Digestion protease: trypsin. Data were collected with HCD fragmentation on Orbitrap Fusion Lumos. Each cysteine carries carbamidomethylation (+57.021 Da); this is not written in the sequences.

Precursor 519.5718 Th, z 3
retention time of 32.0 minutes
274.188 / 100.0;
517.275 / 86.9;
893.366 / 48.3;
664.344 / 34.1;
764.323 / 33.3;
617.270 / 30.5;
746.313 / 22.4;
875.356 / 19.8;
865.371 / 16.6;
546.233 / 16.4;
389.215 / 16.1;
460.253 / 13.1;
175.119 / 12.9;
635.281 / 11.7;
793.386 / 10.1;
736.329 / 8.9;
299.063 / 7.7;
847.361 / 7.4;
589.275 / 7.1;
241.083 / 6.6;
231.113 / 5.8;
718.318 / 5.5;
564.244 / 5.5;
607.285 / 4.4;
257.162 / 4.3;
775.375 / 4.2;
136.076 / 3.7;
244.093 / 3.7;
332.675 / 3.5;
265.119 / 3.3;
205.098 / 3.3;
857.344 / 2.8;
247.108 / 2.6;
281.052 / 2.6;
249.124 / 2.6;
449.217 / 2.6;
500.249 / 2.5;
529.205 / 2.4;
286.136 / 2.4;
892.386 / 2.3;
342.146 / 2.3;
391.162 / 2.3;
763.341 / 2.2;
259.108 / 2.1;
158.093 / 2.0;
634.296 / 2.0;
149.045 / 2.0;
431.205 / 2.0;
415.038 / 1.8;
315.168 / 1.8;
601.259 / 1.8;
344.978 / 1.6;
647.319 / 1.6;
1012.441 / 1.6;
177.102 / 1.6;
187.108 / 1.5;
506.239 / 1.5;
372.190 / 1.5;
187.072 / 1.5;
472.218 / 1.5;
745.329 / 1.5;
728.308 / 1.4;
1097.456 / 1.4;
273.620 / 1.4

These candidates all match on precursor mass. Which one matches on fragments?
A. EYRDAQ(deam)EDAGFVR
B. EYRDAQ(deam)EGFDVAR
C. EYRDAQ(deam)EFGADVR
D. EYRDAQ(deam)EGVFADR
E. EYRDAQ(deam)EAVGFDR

Candidate C. Matched b and y ions by option: 10 for A, 11 for B, 14 for C, 9 for D and 9 for E.

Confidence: 0.99
Interpreted peaks: 136.076 imm. Y, 158.093 y1-NH3, 175.119 y1, 177.102 internal FG-CO, 187.072 internal DA, 205.098 internal FG, 244.093 internal GAD, 257.162 y2-NH3, 265.119 a2, 273.620 b4-H2O++, 274.188 y2, 332.675 y6++, 372.190 y3-NH3, 389.215 y3, 391.162 internal FGAD, 431.205 b3-H2O, 449.217 b3, 460.253 y4, 472.218 internal RDAQ(deam), 500.249 y5-NH3, 506.239 internal YRDA, 517.275 y5, 546.233 b4-H2O, 564.244 b4, 607.285 a5, 617.270 b5-H2O, 635.281 b5, 647.319 y6-NH3, 664.344 y6, 736.329 a6, 746.313 b6-H2O, 764.323 b6, 775.375 y7-H2O, 793.386 y7, 865.371 a7, 875.356 b7-H2O, 893.366 b7, 1097.456 b9